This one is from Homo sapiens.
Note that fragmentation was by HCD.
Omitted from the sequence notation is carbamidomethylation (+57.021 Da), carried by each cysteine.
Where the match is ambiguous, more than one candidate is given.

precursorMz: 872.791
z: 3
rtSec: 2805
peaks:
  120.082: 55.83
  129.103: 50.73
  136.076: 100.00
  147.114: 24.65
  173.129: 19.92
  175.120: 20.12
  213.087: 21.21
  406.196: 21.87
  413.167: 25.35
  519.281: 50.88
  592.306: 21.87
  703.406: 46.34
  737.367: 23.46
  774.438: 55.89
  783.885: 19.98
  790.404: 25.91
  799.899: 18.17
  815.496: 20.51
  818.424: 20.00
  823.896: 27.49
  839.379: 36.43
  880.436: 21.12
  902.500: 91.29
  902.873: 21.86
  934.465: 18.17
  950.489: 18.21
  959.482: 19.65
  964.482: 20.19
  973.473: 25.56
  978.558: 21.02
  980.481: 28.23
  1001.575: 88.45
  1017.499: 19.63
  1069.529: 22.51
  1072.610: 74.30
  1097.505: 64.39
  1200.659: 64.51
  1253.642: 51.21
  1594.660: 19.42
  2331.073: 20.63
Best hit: LN[Deamidated]KSINPDEAVAYGAAVQAAILSGDK
Confidence: 0.55
Close rivals: LNKSIN[Deamidated]PDEAVAYGAAVQAAILSGDK (0.35)
Protein: Heat shock cognate 71 kDa protein (HSPA8, P11142)
Position in protein: 359-384
Protein's organism: Homo sapiens
Measured neutral mass: 2615.351 Da
Peaks accounted for, taking the likeliest candidate: 129.103 is y1-H2O | 136.076 is immonium Y | 147.114 is y1 | 213.087 is int. PD | 406.196 is y4 | 413.167 is int. PDEA | 519.281 is y5 | 703.406 is y7 | 737.367 is b14(2+) | 774.438 is y8 | 799.899 is b16-NH3(2+) | 902.500 is y9 | 964.482 is y20-H2O(2+) | 1001.575 is y10 | 1072.610 is y11 | 1200.659 is y13 | 1253.642 is b12